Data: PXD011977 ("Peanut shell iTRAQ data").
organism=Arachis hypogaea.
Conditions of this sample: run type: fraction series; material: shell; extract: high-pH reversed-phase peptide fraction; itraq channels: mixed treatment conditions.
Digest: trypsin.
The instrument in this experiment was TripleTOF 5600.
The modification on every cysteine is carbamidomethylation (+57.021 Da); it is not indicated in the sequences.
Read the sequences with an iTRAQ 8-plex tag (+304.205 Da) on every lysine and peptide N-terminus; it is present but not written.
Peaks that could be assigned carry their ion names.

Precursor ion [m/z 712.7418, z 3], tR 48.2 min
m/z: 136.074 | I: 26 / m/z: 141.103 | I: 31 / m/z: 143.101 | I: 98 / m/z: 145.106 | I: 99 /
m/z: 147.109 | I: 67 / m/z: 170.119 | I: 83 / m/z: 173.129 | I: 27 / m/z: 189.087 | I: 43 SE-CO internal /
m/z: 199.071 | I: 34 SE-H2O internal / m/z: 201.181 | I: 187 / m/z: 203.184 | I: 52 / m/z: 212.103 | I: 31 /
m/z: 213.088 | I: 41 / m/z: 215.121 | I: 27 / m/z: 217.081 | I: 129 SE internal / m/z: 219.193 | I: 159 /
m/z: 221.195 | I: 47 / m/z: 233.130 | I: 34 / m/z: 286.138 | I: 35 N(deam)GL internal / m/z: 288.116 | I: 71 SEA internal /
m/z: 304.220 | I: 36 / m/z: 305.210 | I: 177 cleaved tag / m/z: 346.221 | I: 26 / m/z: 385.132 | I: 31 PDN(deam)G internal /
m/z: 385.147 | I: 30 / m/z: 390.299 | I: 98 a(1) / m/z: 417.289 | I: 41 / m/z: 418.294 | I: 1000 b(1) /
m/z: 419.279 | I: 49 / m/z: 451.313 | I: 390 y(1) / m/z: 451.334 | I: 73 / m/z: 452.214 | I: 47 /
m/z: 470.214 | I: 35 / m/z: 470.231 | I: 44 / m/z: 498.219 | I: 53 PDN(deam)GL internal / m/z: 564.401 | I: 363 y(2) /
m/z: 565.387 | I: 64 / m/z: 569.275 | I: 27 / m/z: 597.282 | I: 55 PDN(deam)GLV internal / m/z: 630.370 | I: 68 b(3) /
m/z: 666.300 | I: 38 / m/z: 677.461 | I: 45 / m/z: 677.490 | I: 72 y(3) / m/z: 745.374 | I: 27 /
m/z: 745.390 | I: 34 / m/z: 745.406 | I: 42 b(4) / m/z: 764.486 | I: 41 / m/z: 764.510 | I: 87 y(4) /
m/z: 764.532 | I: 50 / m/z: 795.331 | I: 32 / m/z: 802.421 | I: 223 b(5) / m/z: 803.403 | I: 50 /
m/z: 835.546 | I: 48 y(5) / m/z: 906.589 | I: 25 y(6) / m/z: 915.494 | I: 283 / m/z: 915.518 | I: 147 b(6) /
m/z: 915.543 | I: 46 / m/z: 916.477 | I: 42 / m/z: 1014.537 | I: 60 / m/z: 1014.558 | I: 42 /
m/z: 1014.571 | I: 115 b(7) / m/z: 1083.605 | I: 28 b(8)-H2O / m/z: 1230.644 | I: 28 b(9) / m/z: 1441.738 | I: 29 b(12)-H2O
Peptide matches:
* IPDN(deam)GLVSEAASLLK (confidence 99%)
Modified residues: deamidation on N4
Chemical formula: C81[13C]14H162N22[15N]2O30
Intensity explained: 60%
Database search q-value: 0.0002
From protein: 2-hydroxyacyl-CoA lyase (Ahy_A05g023571, A0A445D4C8)
Organism: Arachis hypogaea
Precursor neutral mass: 2135.204 Da
Residues whose order the peaks leave open: P2-D3, S8-E9